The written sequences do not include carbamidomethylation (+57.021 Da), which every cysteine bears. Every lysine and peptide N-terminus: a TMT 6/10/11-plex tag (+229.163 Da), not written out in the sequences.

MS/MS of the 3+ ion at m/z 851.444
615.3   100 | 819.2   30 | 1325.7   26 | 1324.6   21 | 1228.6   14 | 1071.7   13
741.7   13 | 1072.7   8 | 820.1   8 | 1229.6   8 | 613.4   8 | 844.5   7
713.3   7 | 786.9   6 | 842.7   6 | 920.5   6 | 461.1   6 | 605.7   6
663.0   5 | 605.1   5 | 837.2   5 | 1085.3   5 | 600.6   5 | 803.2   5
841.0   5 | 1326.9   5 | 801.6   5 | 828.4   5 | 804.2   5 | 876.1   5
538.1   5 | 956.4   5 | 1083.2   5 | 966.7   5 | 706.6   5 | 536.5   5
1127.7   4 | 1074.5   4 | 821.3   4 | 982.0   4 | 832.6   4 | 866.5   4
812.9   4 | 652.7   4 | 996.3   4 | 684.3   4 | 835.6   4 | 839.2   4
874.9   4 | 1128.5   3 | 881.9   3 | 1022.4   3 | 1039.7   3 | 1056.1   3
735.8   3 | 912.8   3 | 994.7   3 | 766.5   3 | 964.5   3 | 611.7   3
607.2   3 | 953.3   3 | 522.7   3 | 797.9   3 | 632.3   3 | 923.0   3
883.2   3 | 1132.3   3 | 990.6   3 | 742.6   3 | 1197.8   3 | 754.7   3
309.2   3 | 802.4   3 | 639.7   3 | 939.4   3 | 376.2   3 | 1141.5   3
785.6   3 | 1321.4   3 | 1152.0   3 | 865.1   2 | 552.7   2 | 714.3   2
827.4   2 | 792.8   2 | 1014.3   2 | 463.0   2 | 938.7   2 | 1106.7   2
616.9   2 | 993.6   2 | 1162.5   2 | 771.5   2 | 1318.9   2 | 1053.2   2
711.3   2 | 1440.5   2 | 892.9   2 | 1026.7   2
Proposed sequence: AAGPPT[+79.9663]PGLGPVPGPGPGPGPGSVPR, 90%
Modified residues: phosphorylation on T6; Calculated monoisotopic mass: 2551.3151 Da; Share of listed intensity explained: 40%; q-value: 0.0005; Protein: Protein bassoon (Bsn, O88737); Location: 50-75; Precursor neutral mass: 2551.310 Da; Order not fixed by the main ion series: A1-L9, G10-V12, P13-G14, P15-G16, P17-G18, P19-R26
Identified fragments: 615.3 -> y14²⁺; 819.2 -> precursor-H3PO4³⁺; 1324.6 -> b12; 1228.6 -> y14; 1071.7 -> b9; 741.7 -> y17²⁺; 1072.7 -> b9 M+1; 1229.6 -> y14 M+1; 920.5 -> y10; 1127.7 -> b11-H3PO4; 1074.5 -> y12; 766.5 -> y8

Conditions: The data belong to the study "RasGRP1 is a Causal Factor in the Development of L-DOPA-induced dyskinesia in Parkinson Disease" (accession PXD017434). The origin of the sample is Mus musculus. Conditions of this sample: material: striatum; treatment: L-DOPA; extract: phosphopeptide enrichment (Fe-NTA). Digest: trypsin. Mass spectrometer: Orbitrap Fusion. Fragmentation method: CID. Fragment m/z values are accurate only to about 0.5.